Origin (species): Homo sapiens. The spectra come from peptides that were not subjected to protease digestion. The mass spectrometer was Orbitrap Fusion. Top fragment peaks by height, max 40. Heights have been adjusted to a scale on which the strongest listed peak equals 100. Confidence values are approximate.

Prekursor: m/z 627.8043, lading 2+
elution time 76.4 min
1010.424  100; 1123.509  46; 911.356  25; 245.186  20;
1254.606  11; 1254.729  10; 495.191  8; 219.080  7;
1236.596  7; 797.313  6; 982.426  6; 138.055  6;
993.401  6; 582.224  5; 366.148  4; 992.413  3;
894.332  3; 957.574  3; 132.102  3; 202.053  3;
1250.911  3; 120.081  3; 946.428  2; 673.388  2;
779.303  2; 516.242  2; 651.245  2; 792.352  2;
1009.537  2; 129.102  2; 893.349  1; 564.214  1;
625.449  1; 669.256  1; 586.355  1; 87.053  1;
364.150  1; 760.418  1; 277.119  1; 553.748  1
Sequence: AM(+15.99)FESSQNVLL
Match confidence: secure, 99%
Formula: C54H87N13O19S | Theoretical neutral mass: 1253.5962 Da | Precursor error: -1.7 ppm | Intensity explained: 86% | Cleavages seen: 9 of 10 | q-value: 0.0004 | Protein: Exportin-4 (XPO4, Q9C0E2) | Location: 249-259 | Measured neutral mass: 1253.594 Da
Peak labels: b9 = 1010.424 | b10 = 1123.509 | b8 = 911.356 | y2 = 245.186 | p = 1254.606 | b4 = 495.191 | b2 = 219.080 | b7 = 797.313 | a9 = 982.426 | b9-NH3 = 993.401 | b5 = 582.224 | b3 = 366.148 | b9-H2O = 992.413 | b8-NH3 = 894.332 | y1 = 132.102 | Imm-F = 120.081 | b9-CH4SO = 946.428 | y6 = 673.388 | b7-H2O = 779.303 | b6-H2O = 651.245 | b8-H2O = 893.349 | b5-H2O = 564.214 | b6 = 669.256 | y5 = 586.355 | internal FES = 364.150 | y7 = 760.418 | internal FE = 277.119